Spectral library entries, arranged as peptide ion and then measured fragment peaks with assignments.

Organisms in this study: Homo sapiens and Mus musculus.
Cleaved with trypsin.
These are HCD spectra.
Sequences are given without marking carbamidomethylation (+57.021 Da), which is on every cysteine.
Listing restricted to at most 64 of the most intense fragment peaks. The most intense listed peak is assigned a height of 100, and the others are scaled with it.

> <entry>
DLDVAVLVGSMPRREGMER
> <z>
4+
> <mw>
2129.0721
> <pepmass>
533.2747
mz,Rel. Int.,assignment
201.123,100,a2
634.660,59,y17^3
563.295,53,y15^3
759.387,34,y13^2
702.845,27,y12^2
539.615,25,y14^3
596.318,24,y16^3
506.593,23,y13^3
653.311,22,y11^2
229.117,21,b2
187.107,20,int(DV-28)
344.145,19,b3
844.438,18,y15^2
286.139,16,int(DVA)
808.918,14,y14^2
750.875,13,y13-17^2
644.798,13,y11-17^2
215.103,13,int(DV)
694.333,12,y12-17^2
171.113,10,int(VA)
175.118,10,y1
143.118,10,int(VA-28)
835.925,7,y15-17^2
183.113,6,
468.898,5,y12^3
385.209,5,int(DVAV)
800.414,5,y14-17^2
750.379,5,y13-18^2
681.336,5,
185.164,5,int(VL-28)
693.837,4,y12-18^2
284.197,4,int(AVL)
624.799,4,y10^2
120.081,4,
644.308,4,y11-18^2
141.102,4,
156.102,3,
507.018,3,
270.181,3,int(VAV)
675.684,3,
213.159,3,int(VL)
730.865,2,
129.102,2,
766.385,2,
729.374,2,
443.213,2,b4
738.878,2,
147.113,2,
628.656,2,
435.878,2,y11^3
807.430,2,
136.075,2,
835.434,2,y15-18^2
799.907,2,y14-18^2
563.408,2,
492.224,2,y4
357.211,2,int(LVGS)
201.104,2,
729.867,2,
272.161,2,
738.373,2,
575.265,2,
498.290,2,
621.266,2,y5
$$$$
Confidence in the match: near certain, 99%

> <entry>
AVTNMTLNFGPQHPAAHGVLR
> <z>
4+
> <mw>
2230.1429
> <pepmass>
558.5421
mz,Rel. Int.,assignment
143.118,100,a2
820.478,90,y8
120.081,74,immonium F
620.340,58,y12^2
219.149,47,
750.894,46,y14^2
693.875,43,y13^2
171.112,43,b2
868.422,35,
216.098,35,int(TN)
129.102,35,
740.363,35,
591.824,32,y11^2
244.129,32,
110.071,31,immonium H
807.437,28,y15^2
187.144,24,int(TL-28)
857.961,24,y16^2
147.112,22,
905.362,20,
301.151,20,
957.535,19,y9
136.075,19,
353.182,18,
851.399,18,
410.741,18,y8^2
175.119,17,y1
742.378,16,y14-17^2
197.129,15,int(TL-18)
479.273,15,y9^2
215.139,14,int(TL)
247.143,14,
761.431,14,
129.065,13,
1015.481,13,
641.290,13,
630.396,13,
791.324,12,
574.261,12,
923.486,12,y17^2
414.235,12,
425.707,12,
157.133,11,
283.140,11,int(GPQ)
1016.497,11,
444.293,11,y4
234.124,11,
228.134,10,int(LN)
130.086,10,
226.120,10,int(PQ)
701.341,10,
287.171,9,
703.313,9,
276.134,9,
375.203,9,
185.128,9,
888.340,8,
794.397,8,
549.278,8,
201.124,8,int(VT)
347.139,8,int(TNM)
512.251,8,
183.113,8,int(VT-18)
199.180,8,
$$$$
Confidence in the match: near certain, 99%

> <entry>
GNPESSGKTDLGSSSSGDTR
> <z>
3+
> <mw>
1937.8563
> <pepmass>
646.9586
mz,Rel. Int.,assignment
276.166,100,y2
771.352,94,y16^2
853.362,80,y9
884.404,70,y18^2
589.935,68,y18^3
583.937,48,
227.103,42,int(PE)
199.108,37,int(PE-28)
622.278,33,y6
709.318,30,y7
1182.532,29,y12
535.245,26,y5
127.050,23,
835.886,22,y17^2
155.045,21,b2-17
826.870,21,y17-18^2
796.340,21,y8
129.102,20,
172.072,18,b2
966.438,18,y10
915.437,15,
1152.022,15,
206.138,14,
675.324,14,y14-18^2
186.122,13,int(GK)
1781.202,13,
164.177,13,
173.086,13,
187.966,13,
145.560,12,
$$$$
Confidence in the match: near certain, 99%

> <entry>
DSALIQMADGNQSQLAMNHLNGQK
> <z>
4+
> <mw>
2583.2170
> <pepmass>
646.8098
mz,Rel. Int.,assignment
657.356,100,
256.092,89,b3-18
136.076,75,
129.102,73,y1-18
387.188,62,b4
147.113,61,y1
1012.509,58,y9
274.103,53,b3
329.183,43,int(SQL)
110.071,43,immonium H
696.369,42,y6
671.341,42,y12^2 13C
941.470,39,y8
185.056,38,b2-18
175.071,36,a2
120.081,34,
500.270,32,b5
130.086,31,y1-17
670.840,30,y12^2
181.098,27,
877.916,26,y16^2
913.438,26,y17^2
655.340,25,
242.150,24,int(IQ)
173.129,24,
810.420,24,y7
682.363,23,
869.409,22,y16-17^2
820.409,22,y15^2
919.458,22,
278.151,22,
327.130,21,
216.098,21,int(QS)
186.088,21,int(GQ)
1125.577,21,y10
506.756,21,y9^2
904.927,19,y17-17^2
175.119,19,
559.322,18,y5
471.237,18,y8^2
763.384,17,
759.373,17,b7
628.316,16,
869.897,16,
157.096,16,
618.361,16,
811.886,16,y15-17^2
159.093,16,
228.136,15,int(LN)
625.312,15,
640.333,15,
232.111,15,
942.453,14,
800.724,14,
979.449,14,
563.292,14,y10^2
199.182,14,
639.686,14,
185.129,13,int(AL)
1340.678,13,y12
355.235,13,int(LIQ)
175.089,13,
783.363,13,y14-17^2
218.149,13,
$$$$
Confidence in the match: near certain, 99%